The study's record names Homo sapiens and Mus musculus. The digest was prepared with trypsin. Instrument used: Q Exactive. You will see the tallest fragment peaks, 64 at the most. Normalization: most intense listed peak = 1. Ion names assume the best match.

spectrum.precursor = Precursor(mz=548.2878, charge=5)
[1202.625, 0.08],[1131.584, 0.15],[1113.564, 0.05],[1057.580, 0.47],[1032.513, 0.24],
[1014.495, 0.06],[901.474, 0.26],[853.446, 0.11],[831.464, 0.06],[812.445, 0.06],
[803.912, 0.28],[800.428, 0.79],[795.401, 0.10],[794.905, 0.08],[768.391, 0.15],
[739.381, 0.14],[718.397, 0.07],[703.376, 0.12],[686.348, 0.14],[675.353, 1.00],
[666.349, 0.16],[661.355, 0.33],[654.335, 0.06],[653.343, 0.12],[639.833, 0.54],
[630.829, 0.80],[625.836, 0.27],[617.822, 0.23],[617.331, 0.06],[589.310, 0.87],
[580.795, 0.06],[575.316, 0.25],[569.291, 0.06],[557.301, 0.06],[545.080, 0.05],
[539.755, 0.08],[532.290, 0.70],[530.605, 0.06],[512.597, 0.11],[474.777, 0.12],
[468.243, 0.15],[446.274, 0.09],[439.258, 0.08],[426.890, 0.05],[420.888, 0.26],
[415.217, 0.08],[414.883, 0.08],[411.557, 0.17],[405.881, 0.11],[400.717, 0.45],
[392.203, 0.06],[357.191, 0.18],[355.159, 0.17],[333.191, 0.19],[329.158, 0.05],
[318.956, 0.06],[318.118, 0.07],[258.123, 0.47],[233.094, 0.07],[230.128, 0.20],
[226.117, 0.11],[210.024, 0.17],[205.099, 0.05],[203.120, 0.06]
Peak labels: 205.099 is int MT-CO, 226.117 is int PQ, 230.128 is int AW-CO, 233.094 is int MT, 258.123 is int AW, 329.158 is int AWA, 333.191 is y2+, 355.159 is int PQE, 357.191 is int WAV, 392.203 is y6-NH3++, 400.717 is y6++, 426.890 is b12+++, 439.258 is b8++, 446.274 is y3+, 468.243 is int PQEL, 474.777 is b9++, 512.597 is b14+++, 532.290 is b10++, 557.301 is y4-H2O+, 575.316 is y4+, 580.795 is b11-NH3++, 589.310 is b11++, 630.829 is b12-H2O++, 639.833 is b12++, 666.349 is b13-H2O++, 675.353 is b13++, 686.348 is y5-NH3+, 703.376 is y5+, 768.391 is b14++, 794.905 is b15-H2O++, 795.401 is b15-NH3++, 800.428 is y6+, 803.912 is b15++, 853.446 is b16++, 901.474 is y7+, 1014.495 is y8-H2O+, 1032.513 is y8+, 1113.564 is y9-H2O+, 1131.584 is y9+, 1202.625 is y10+
Rank 1: RKNRPPGAADNTAWAVMTPQELWK (99%)
Modified residues: none; Elemental formula: C121H189N37O34S; Calculated monoisotopic mass: 2736.3918 Da; Matched intensity: 75%; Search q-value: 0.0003; Measured neutral mass: 2736.403 Da; Residues whose order the peaks leave open: R1-A8, W23-K24